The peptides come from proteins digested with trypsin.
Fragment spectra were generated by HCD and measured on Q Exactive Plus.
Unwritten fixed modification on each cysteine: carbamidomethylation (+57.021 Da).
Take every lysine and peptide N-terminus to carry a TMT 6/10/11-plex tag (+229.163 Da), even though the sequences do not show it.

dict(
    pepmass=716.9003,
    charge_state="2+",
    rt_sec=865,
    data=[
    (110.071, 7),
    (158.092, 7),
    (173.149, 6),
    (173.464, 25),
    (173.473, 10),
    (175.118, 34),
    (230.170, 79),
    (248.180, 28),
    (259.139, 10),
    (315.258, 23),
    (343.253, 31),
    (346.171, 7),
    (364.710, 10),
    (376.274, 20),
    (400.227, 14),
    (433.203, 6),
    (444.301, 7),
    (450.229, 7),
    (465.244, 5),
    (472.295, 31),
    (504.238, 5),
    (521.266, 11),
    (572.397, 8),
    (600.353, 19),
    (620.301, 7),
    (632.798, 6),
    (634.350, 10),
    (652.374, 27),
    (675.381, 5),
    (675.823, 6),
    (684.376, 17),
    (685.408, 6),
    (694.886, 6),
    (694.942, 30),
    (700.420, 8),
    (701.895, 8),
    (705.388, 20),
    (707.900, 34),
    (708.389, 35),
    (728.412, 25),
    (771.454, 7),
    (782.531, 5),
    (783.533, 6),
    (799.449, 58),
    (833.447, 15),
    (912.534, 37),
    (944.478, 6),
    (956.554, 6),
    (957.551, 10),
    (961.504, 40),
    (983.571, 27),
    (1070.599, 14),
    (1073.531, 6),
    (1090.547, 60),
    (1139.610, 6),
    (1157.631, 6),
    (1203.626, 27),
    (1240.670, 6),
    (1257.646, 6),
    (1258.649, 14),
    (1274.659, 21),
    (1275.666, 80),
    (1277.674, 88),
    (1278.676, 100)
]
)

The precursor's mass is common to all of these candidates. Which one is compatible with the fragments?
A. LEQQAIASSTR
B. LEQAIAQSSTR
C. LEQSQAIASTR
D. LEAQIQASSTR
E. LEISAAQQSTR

A.

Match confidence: secure
Peak assignments: {"y1+ +R": 175.118, "y4+ +SST": 450.229, "y5+ +A": 521.266, "y6+ +I": 634.350, "y7+ +A": 705.388, "y8+ +Q": 833.447, "y9+ +Q": 961.504, "y10+ +E": 1090.547, "b1+ +L": 343.253, "b2+ +E": 472.295, "b3+ +Q": 600.353, "b4+ +Q": 728.412, "b5+ +A": 799.449, "b6+ +I": 912.534, "b7+ +A": 983.571, "b8+ +S": 1070.599, "b9+ +S": 1157.631, "y1-NH3+": 158.092, "y2-NH3+": 259.139, "y3-NH3+": 346.171, "y4-NH3+": 433.203, "y5-NH3+": 504.238, "y9-NH3+": 944.478, "b10-H2O+": 1240.670, "a1+": 315.258, "a2+": 444.301, "a4+": 700.420, "a5+": 771.454, "precursor-H2O++": 707.900, "precursor-NH3++": 708.389, "intact tag": 230.170}